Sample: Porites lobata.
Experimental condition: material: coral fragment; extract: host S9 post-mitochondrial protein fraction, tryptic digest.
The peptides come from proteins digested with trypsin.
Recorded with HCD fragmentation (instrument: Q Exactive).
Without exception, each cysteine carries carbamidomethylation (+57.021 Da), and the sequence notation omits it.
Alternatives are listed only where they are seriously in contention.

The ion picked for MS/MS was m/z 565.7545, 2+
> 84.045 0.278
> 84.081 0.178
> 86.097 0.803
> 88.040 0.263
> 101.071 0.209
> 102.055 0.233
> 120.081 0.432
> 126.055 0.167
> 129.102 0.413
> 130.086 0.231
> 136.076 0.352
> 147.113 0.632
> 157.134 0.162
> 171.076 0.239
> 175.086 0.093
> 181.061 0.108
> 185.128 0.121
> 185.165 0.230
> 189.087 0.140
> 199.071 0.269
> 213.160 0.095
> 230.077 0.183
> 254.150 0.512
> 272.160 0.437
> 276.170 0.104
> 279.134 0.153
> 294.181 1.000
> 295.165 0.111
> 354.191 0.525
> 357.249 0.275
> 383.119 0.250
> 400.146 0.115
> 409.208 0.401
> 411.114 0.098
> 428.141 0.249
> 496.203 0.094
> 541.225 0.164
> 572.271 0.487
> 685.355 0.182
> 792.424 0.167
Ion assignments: {"y1 +K": 147.11, "y2 +F": 294.18, "y3 +D": 409.21, "y4 +Y": 572.27, "y5 +L": 685.36, "y1-H2O": 129.10, "y1-NH3": 130.09, "y2-H2O": 276.17, "b2-H2O": 199.07, "b4-H2O": 428.14, "b5-H2O": 541.23, "a1": 102.06, "a2": 189.09, "int(DN)": 230.08, "immonium E-H2O": 84.05, "immonium K-NH3": 84.08, "immonium L/I": 86.10, "immonium D": 88.04, "immonium F": 120.08, "immonium Y": 136.08}
Leading candidate: ESDNLYDFK
Match probability: 0.99
PTMs: none
Molecular formula: C50H71N11O19
Calculated mass: 1129.4928 Da
Intensity explained: 63%
Bonds covered: 5 of 8
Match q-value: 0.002
Neutral mass: 1129.494 Da